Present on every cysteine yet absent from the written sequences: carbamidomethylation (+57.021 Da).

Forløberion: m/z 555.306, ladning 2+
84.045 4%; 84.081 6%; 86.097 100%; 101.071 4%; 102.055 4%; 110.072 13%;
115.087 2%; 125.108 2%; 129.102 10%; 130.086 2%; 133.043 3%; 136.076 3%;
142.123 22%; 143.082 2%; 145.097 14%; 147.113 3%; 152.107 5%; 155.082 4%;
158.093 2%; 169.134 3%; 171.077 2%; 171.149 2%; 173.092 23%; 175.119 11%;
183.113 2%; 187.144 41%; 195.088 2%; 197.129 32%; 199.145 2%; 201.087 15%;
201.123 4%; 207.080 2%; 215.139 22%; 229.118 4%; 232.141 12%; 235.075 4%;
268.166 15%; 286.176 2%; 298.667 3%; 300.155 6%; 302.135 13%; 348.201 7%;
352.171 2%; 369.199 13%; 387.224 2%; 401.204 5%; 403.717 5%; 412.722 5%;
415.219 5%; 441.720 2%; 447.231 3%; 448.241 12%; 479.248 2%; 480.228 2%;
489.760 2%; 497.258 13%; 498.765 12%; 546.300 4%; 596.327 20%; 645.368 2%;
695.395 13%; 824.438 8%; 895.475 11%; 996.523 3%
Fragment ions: y(1) at 175.119, y(2) at 232.141, y(3) at 369.199, y(4) at 497.258, y(5) at 596.327, y(5)^2+ at 298.667, y(6) at 695.395, y(6)^2+ at 348.201, y(7) at 824.438, y(7)^2+ at 412.722, y(8) at 895.475, y(8)^2+ at 448.241, y(9) at 996.523, y(9)^2+ at 498.765, b(2) at 215.139, b(3) at 286.176, b(4) at 415.219, y(1)-17 at 158.093, y(3)-17 at 352.171, y(4)-18 at 479.248, y(4)-17 at 480.228, y(7)-18^2+ at 403.717, y(9)-18^2+ at 489.760, b(2)-18 at 197.129, b(3)-18 at 268.166, a(2) at 187.144, a(4) at 387.224, precursor-18^2+ at 546.300, int(TA-28) at 145.097, int(TA-18) at 155.082, int(VV-28) at 171.149, int(TA) at 173.092, int(HG) at 195.088, int(VV) at 199.145, int(AE) at 201.087, int(EV-28) at 201.123, int(EV) at 229.118, int(AEV) at 300.155, int(TAE) at 302.135, int(TAEV) at 401.204, E-18 immonium at 84.045, L/I immonium at 86.097, Q immonium at 101.071, E immonium at 102.055, H immonium at 110.072
Peptide call: ITAEVVQHGR
Assignment confidence: 0.99
PTMs: none | Formula: C47H80N16O15 | Calculated mass: 1108.5989 Da | Backbone bonds with an ion: 9 of 9 | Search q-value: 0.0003 | Measured neutral mass: 1108.597 Da | Residues whose order the peaks leave open: none

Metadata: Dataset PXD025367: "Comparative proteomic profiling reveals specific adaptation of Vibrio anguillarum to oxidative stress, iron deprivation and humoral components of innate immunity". The sample was obtained from Vibrio anguillarum. Enzymatic digestion was performed using trypsin. MS2 spectra: HCD, acquired on Q Exactive.